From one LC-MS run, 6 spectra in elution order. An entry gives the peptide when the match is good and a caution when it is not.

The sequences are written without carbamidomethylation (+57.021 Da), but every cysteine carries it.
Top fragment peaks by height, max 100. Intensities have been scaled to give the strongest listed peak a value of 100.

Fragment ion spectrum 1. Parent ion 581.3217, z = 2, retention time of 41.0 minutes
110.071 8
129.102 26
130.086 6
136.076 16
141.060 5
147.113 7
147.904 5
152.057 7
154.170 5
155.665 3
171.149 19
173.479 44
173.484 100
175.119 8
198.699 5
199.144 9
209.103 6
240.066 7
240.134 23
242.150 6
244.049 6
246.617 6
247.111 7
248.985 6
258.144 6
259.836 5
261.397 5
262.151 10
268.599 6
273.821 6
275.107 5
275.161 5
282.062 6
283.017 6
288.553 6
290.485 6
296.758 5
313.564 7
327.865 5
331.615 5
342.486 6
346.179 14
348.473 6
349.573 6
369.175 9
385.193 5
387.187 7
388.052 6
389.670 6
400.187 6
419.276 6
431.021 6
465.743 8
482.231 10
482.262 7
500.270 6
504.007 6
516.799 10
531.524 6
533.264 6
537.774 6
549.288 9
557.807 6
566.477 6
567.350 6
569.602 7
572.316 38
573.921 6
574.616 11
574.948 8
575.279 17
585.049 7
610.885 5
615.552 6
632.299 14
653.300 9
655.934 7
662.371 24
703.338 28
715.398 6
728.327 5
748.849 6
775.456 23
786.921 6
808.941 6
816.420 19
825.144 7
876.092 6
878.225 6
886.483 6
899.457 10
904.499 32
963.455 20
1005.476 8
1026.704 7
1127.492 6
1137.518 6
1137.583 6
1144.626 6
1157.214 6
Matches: {"EKEILSDTVK": "99%"}
Precursor mass error: -0.0 ppm | Share of listed intensity explained: 24% | Residues whose order the peaks leave open: S6-V9
Peak annotations:
ion	m/z
y1	147.11
y5	549.29
y6	662.37
y7	775.46
y8	904.50
y9^2	516.80
b2	258.14
b3	387.19
b4	500.27
y1-18	129.10
y1-17	130.09
y8-18	886.48
b2-18	240.13
b3-18	369.18
b4-18	482.26
precursor-18^2	572.32
Likely also present: VVM[Oxidation]LAQEEAR [z=2] - y1 175.12, b2 199.14, b3 346.18, y5 632.30, y6 703.34, y7 816.42, y8 963.46

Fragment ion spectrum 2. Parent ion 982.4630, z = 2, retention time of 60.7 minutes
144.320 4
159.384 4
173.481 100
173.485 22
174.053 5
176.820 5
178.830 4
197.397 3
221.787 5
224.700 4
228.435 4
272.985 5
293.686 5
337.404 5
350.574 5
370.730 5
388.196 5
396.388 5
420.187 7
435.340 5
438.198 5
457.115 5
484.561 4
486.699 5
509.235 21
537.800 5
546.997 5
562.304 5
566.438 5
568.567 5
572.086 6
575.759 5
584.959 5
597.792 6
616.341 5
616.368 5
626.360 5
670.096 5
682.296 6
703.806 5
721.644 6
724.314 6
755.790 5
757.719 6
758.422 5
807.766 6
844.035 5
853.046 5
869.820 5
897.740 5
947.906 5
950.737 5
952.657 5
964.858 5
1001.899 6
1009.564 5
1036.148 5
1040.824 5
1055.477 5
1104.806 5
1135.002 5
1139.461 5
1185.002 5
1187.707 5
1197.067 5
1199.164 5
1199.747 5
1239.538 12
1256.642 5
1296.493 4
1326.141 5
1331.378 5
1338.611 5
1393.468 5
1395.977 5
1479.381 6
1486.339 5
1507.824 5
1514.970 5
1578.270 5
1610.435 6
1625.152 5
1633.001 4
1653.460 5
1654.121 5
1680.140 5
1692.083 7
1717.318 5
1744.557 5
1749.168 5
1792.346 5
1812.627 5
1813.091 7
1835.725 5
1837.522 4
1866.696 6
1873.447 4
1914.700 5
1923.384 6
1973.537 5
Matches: {"EPATGAVVGTEQAAGCGGFGK": "60%"}
Peak annotations:
ion	m/z
y7	682.30
y13	1239.54
y14	1338.61
b5-18	438.20
b6-18	509.24

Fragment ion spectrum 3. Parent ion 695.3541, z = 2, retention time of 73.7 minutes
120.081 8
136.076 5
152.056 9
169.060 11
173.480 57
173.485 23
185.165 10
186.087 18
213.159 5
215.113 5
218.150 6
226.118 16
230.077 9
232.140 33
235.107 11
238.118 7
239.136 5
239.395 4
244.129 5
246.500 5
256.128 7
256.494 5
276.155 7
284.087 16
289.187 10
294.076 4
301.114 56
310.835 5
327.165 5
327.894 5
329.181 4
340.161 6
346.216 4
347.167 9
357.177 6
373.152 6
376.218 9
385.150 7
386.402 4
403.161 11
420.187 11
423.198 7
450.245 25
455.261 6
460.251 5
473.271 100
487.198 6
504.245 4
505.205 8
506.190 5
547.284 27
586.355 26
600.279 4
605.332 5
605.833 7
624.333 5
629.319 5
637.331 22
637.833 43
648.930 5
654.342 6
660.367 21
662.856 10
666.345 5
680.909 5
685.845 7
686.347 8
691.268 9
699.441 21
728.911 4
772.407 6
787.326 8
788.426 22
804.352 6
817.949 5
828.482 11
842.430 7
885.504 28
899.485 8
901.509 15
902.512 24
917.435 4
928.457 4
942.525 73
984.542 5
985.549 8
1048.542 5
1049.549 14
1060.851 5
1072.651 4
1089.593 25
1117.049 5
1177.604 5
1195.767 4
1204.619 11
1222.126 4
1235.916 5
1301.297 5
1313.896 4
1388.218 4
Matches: {"ANDFGGEIIPSAAK": "99%"}
Precursor mass error: +0.0 ppm | Share of listed intensity explained: 43% | Residues whose order the peaks leave open: A1-N2, A13-K14
Peak annotations:
ion	m/z
y2	218.15
y3	289.19
y4	376.22
y5	473.27
y6	586.36
y7	699.44
y8	828.48
y9	885.50
y10	942.53
y11	1089.59
y12	1204.62
b2	186.09
b3	301.11
b5	505.21
b7	691.27
b8	804.35
b9	917.44
y5-18	455.26
b2-17	169.06
b3-17	284.09
b5-18	487.20
b8-17	787.33
precursor-18^2	686.35
int ND	230.08
int PSA-18	238.12
int PSA	256.13
int PSAA	327.17
int GGEI	357.18
Imm-F	120.08

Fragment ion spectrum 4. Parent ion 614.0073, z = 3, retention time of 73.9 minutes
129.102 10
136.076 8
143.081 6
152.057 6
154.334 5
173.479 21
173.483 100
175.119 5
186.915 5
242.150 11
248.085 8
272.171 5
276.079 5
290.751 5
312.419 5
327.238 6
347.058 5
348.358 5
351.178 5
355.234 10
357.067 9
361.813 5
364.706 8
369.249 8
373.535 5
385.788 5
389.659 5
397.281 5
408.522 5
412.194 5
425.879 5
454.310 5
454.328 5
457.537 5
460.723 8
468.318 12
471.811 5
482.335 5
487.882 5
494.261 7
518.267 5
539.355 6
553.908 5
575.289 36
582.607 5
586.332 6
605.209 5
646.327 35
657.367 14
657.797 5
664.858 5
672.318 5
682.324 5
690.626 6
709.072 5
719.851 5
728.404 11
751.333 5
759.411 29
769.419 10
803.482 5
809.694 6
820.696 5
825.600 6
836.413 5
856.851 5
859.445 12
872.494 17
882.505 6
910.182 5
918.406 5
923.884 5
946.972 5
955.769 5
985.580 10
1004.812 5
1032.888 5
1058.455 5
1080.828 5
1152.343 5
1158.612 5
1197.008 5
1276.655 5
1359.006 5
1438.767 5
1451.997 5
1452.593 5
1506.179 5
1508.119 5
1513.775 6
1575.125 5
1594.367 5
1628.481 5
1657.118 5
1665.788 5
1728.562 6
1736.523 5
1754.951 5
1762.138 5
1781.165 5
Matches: {"KAAQLGAEIVMAAADKPR": "90%"}
Precursor mass error: -1.9 ppm | Share of listed intensity explained: 11% | Residues whose order the peaks leave open: K1-L5, G6-E8, A14-K16
Peak annotations:
ion	m/z
y1	175.12
y2	272.17
y5	586.33
y6	657.37
y7	728.40
y7^2	364.71
y8	859.45
y13^2	664.86
b8	769.42
b9	882.51

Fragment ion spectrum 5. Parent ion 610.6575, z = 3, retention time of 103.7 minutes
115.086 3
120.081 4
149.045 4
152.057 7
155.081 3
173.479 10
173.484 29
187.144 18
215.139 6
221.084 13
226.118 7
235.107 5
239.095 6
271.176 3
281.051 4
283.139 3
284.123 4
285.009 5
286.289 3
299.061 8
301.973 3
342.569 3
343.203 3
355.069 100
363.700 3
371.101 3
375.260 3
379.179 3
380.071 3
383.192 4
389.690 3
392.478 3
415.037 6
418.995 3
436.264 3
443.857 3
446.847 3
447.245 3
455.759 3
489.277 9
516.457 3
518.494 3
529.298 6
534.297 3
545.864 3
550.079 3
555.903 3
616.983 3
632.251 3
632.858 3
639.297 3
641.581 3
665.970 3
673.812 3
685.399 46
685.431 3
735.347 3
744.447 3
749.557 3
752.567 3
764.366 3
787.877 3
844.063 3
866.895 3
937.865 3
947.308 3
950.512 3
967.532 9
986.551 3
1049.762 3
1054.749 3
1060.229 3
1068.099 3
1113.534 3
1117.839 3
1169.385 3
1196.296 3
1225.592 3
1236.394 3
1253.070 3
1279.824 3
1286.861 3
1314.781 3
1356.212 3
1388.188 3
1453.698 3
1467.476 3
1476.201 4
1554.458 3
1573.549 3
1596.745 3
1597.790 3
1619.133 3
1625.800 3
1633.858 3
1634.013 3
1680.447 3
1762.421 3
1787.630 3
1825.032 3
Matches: {"TLLEFCVGPQPVSNLR": "90%"}
Precursor mass error: +0.1 ppm | Share of listed intensity explained: 22% | Residues whose order the peaks leave open: T1-L2, L3-C6, P9-Q10, P11-V12, S13-R16
Peak annotations:
ion	m/z
y4	489.28
y6	685.40
y6^2	343.20
y8^2	455.76
y9	967.53
b2	215.14
b6	764.37
y2-17	271.18
y8-17^2	447.25
y9-17	950.51
b11-17	1225.59
a2	187.14
int GPQ	283.14
Imm-F	120.08

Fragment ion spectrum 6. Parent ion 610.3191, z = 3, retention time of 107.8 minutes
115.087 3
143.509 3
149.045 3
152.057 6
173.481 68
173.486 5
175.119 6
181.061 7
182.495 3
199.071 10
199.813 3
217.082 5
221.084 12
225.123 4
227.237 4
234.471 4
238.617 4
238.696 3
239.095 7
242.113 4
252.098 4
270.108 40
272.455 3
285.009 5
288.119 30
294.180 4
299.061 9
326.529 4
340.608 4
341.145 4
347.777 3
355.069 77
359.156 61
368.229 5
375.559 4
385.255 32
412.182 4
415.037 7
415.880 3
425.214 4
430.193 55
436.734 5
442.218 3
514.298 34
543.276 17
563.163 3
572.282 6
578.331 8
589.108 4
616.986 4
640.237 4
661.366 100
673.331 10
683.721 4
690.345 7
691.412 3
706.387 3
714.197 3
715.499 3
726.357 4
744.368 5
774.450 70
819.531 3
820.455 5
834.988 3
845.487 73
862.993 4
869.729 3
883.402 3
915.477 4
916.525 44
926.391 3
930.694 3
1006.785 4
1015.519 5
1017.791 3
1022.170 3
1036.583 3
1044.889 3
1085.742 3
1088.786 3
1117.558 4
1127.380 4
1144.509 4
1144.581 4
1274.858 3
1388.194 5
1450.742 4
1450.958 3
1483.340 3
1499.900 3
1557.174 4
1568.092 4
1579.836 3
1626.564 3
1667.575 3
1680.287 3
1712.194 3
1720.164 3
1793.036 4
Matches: {"AAISETLQTGLATFYSR": "90%"}
Precursor mass error: -0.7 ppm | Share of listed intensity explained: 4% | Residues whose order the peaks leave open: A1-Q8, G10-L11, Y15-S16
Peak annotations:
ion	m/z
y1	175.12
y3	425.21
y4	572.28
y5	673.33
y6	744.37
y9	1015.52
b9	915.48
y6-18	726.36
a2	115.09

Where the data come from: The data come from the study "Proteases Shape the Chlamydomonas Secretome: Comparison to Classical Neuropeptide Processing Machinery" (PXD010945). The sample under study is from Chlamydomonas reinhardtii. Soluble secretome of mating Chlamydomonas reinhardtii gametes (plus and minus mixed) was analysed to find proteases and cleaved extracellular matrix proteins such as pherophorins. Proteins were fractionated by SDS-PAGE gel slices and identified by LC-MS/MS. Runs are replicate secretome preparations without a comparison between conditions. Recorded for this sample: material: soluble secretome of mating gametes; extract: SDS-PAGE gel slice, tryptic digest. Proteins were cut into peptides with trypsin. The fragmentation method was HCD, and the measurements were made on Orbitrap Fusion.